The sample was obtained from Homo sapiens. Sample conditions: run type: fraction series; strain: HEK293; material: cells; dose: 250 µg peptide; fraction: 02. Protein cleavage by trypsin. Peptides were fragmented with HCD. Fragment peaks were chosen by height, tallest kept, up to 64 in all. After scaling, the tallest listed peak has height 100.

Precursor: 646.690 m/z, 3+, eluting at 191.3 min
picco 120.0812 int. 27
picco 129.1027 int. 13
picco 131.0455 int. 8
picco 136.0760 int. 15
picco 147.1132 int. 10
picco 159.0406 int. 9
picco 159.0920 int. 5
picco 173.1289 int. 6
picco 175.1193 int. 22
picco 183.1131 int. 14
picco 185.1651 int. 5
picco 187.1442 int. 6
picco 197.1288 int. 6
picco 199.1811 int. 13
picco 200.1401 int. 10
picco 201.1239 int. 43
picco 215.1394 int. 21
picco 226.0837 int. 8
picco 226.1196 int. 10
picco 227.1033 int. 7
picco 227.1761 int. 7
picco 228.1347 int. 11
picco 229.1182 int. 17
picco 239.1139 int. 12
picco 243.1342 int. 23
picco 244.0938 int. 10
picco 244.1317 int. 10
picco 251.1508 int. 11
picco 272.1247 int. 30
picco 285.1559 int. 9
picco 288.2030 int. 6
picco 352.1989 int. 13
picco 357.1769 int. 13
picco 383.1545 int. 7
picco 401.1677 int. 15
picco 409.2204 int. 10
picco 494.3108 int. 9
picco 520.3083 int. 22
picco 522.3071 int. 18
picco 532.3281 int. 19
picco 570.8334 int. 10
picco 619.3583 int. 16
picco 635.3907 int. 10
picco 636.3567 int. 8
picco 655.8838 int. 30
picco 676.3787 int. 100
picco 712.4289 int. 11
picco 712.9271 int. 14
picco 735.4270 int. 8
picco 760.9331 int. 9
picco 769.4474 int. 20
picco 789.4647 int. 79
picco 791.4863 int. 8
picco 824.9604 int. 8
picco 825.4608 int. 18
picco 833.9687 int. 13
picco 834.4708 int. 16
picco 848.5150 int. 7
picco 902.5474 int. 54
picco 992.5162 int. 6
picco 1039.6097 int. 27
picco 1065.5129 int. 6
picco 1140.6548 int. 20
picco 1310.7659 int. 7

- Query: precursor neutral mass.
  1937.048 Da [(m/z − 1.00728) × 3].

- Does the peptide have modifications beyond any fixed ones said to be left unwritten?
  Yes, as follows: carbamylation on the N-terminus.

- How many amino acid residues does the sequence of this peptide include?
  17 residues.

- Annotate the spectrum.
  120.0812 imm(F); 131.0455 a1; 159.0406 b1; 175.1193 y1; 187.1442 int. LT-28; 197.1288 int. LT-18; 199.1811 int. LI-28; 200.1401 int. NL-28; 215.1394 int. LT; 226.0837 int. EN-18; 227.1761 int. LI; 228.1347 int. NL; 239.1139 int. TH; 243.1342 int. LE; 244.0938 int. EN; 244.1317 a2; 251.1508 int. HL; 272.1247 b2; 285.1559 int. NLG; 288.2030 y2; 352.1989 int. LTH; 357.1769 int. LEN; 383.1545 b3-18; 401.1677 b3; 409.2204 int. GLTH; 520.3083 y9^2; 532.3281 y4; 570.8334 y10^2; 619.3583 y5; 655.8838 y12^2; 676.3787 y6; 712.4289 y13^2; 712.9271 y13^2 isotope; 760.9331 y14-17^2; 769.4474 y14^2; 789.4647 y7; 824.9604 y15-18^2; 825.4608 y15-17^2; 833.9687 y15^2; 834.4708 y15^2 isotope; 902.5474 y8; 1039.6097 y9; 1140.6548 y10; 1310.7659 y12

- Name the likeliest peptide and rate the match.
  1. (+43.01)-DLENLGLTHLIGSPFLR (90%)

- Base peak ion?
  m/z 676.3787 is due to y6, that is, the last 6 residues (GSPFLR), charge 1+.

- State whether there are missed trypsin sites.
  No, none.

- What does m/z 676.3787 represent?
  The ion at m/z 676.3787 is y6, corresponding to the last 6 residues (GSPFLR), charge 1+.